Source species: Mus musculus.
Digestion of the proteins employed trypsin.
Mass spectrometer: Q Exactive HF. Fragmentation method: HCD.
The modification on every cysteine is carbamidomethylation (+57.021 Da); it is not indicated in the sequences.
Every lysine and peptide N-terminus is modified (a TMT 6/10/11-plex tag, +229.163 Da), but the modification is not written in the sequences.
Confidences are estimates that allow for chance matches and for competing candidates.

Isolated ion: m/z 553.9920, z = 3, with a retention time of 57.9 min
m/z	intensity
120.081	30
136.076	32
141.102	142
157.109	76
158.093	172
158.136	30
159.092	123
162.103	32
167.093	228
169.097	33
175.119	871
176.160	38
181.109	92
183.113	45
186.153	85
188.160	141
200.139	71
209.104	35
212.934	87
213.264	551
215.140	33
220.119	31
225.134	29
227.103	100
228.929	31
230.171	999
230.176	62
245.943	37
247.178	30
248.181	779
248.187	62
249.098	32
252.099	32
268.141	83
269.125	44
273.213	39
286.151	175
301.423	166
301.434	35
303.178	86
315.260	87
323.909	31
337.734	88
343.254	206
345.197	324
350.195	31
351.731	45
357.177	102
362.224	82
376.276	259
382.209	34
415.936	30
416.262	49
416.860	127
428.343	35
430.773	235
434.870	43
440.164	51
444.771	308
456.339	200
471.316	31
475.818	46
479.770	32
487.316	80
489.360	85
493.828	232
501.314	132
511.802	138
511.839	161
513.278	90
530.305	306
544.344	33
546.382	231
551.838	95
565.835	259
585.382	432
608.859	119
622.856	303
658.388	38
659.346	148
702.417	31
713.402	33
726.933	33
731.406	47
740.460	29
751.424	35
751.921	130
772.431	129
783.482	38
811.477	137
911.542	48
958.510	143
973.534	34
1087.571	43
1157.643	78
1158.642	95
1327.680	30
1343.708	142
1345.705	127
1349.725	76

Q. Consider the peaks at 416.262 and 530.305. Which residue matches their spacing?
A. The separation is 114.043, consistent with asparagine (N) at residue mass 114.043.

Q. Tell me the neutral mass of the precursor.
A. 1658.954 Da, which is the difference m/z − 1.00728 multiplied by 3.

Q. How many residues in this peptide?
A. Residues: 9.

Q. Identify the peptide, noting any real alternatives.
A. DKWIENLQR
Certainty: firm

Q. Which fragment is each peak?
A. y1 at 175.12, y2 at 303.18, y3 at 416.26, y4 at 530.31, y5 at 659.35, y6 at 772.43, y7 at 958.51, y8^2 at 658.39, b1 at 345.20, b2^2 at 351.73, b3^2 at 444.77, b4^2 at 501.31, b5^2 at 565.84, b6^2 at 622.86, y1-H2O at 157.11, y1-NH3 at 158.09, y2-NH3 at 286.15, y4-NH3 at 513.28, int. IEN at 357.18, Imm-W at 159.09, whole tag at 230.17

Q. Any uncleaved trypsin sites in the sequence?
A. Cleavage was missed after K2, for a total of 1.

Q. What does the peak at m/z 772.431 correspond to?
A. You are looking at y6 at m/z 772.431, which corresponds to the last 6 residues (IENLQR), charge 1+.

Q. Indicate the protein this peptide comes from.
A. Ras/Rap GTPase-activating protein SynGAP (Syngap1, F6SEU4), residues 240 to 248.

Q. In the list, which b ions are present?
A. b1, b2, b3, b4, b5 and b6.